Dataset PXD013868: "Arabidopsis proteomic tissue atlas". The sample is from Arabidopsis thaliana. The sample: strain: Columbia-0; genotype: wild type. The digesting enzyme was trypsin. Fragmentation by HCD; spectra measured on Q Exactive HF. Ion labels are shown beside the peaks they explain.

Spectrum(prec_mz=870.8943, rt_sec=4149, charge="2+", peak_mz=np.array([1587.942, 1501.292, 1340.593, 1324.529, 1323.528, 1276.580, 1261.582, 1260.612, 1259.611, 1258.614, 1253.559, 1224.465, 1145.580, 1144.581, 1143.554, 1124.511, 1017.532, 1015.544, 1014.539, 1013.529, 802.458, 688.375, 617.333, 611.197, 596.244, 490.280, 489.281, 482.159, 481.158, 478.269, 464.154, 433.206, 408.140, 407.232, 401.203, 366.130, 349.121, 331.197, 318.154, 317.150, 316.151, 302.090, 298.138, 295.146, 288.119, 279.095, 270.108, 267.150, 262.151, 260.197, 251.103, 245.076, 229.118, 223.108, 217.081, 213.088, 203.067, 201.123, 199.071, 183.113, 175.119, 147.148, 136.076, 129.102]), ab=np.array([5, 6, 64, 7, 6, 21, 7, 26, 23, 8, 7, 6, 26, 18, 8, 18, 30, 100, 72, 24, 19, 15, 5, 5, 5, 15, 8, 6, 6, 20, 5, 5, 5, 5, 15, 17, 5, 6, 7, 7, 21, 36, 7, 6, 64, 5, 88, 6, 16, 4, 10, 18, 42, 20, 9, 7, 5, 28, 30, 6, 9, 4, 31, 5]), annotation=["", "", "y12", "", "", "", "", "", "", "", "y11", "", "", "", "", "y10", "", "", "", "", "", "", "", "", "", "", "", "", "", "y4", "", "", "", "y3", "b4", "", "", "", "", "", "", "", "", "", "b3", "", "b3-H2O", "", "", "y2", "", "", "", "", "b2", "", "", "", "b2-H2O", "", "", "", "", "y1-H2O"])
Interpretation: DTAISEDDSETVAM[Oxidation]IK
Assignment confidence: almost certain
Modifications: oxidation on M14; Chemical formula: C70H117N17O32S; Calculated mass: 1739.7771 Da; Explained intensity: 29%; Cleavages seen: 8 of 15; Precursor neutral mass: 1739.774 Da; Order not fixed by the main ion series: D1-T2, D7-V12, I15-K16